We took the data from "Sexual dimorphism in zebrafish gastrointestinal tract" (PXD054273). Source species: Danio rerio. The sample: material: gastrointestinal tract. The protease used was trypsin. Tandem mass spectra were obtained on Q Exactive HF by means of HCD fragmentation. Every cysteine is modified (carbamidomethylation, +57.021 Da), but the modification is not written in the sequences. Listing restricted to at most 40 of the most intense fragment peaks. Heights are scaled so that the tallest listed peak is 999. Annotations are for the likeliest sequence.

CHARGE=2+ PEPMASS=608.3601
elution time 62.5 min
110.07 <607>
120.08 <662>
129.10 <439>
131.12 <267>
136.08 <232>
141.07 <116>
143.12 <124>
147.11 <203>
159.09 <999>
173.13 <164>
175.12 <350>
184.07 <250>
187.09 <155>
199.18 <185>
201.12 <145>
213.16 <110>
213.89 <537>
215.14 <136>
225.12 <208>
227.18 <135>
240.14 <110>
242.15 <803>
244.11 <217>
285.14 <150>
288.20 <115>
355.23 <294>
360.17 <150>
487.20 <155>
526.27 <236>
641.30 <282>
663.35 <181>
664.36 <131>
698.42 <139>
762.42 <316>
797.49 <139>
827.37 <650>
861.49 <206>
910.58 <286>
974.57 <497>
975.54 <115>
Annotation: y1 at 175.12, y2 at 288.20, y5 at 663.35, y6 at 762.42, y7 at 861.49, y8 at 974.57, b2 at 242.15, b3 at 355.23, y6-CH4SO at 698.42, y7-CH4SO at 797.49, y8-CH4SO at 910.58, b2-NH3 at 225.12
Likeliest peptide: IQLVVVEM[Oxidation]LR [very strong]
PTMs: oxidation on M8 | Molecular formula: C54H98N14O15S | Precursor error: -0.0 ppm | Explained intensity: 32% | Bonds covered: 6 of 9 | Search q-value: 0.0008 | Protein match: Apolipoprotein Bb, tandem duplicate 1 isoform X1 (apobb.1, A0A8M2B7H0) | Measured neutral mass: 1214.706 Da